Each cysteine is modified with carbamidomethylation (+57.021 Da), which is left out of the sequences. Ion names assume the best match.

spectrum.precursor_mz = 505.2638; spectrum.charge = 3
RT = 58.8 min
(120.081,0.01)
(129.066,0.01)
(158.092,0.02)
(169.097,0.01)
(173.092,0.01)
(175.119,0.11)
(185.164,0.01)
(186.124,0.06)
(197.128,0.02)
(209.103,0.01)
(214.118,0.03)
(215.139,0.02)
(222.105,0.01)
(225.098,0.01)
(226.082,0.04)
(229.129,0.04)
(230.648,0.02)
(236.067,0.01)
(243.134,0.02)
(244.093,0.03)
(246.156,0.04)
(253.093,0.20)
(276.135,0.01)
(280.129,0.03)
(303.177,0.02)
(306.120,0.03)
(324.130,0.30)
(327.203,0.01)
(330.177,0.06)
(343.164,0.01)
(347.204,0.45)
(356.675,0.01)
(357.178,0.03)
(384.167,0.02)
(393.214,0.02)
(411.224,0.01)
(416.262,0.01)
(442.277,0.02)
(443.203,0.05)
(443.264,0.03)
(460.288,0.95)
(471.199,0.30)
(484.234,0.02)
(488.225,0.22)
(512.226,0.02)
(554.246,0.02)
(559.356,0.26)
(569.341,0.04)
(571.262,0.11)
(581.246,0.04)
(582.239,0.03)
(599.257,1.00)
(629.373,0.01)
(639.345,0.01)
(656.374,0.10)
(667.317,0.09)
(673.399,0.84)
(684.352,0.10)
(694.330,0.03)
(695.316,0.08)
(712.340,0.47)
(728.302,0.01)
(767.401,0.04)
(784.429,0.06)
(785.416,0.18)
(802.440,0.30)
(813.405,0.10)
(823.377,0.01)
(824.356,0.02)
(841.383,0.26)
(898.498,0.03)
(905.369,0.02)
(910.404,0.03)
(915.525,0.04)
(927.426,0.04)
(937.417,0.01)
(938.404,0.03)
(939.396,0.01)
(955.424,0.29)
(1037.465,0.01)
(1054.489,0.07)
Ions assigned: {"599.257": "b5", "460.288": "y4", "673.399": "y6", "712.340": "b6", "347.204": "y3", "802.440": "y7", "324.130": "b3", "471.199": "b4", "955.424": "b8", "841.383": "b7", "559.356": "y5", "253.093": "b2", "785.416": "y7-NH3", "571.262": "a5", "175.119": "y1", "656.374": "y6-NH3", "695.316": "b6-NH3", "1054.489": "b9", "784.429": "y7-H2O", "186.124": "internal-NV-CO", "330.177": "y3-NH3", "443.203": "a4", "915.525": "y8", "226.082": "internal-EN-H2O", "246.156": "y2", "229.129": "y2-NH3", "581.246": "b5-H2O", "927.426": "a8", "443.264": "y4-NH3", "244.093": "internal-EN", "214.118": "internal-NV", "898.498": "y8-NH3", "938.404": "b8-NH3", "357.178": "internal-IEN", "306.120": "b3-H2O", "694.330": "b6-H2O", "215.139": "internal-IT", "158.092": "y1-NH3", "393.214": "y7-NH3 2+", "243.134": "internal-IE", "824.356": "b7-NH3", "442.277": "y4-H2O", "197.128": "internal-IT-H2O", "230.648": "y4 2+", "484.234": "internal-HAFQ", "823.377": "b7-H2O", "343.164": "internal-ENV", "937.417": "b8-H2O", "173.092": "internal-TA", "356.675": "b6 2+", "276.135": "internal-FQ", "327.203": "internal-NVI", "225.098": "a2", "1037.465": "b9-NH3", "120.081": "immonium F", "209.103": "internal-HA"}
Candidate peptides:
#1 DHAFQIENVITAR [99%]
Molecular formula: C66H104N20O21
Precursor error: +0.7 ppm
Intensity explained: 89%
Protein match: Type II NADH:quinone oxidoreductase (SAV0941, Q99VE0)
Measured neutral mass: 1512.770 Da
Stretches of unproven order: D1-H2

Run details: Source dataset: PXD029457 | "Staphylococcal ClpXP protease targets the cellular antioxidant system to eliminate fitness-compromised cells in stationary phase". The sample was obtained from Staphylococcus aureus. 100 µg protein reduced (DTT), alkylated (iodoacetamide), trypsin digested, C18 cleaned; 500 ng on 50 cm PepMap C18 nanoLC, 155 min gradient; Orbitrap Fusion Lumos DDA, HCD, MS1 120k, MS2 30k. Proteolysis was carried out with trypsin. The instrument was Orbitrap Fusion Lumos.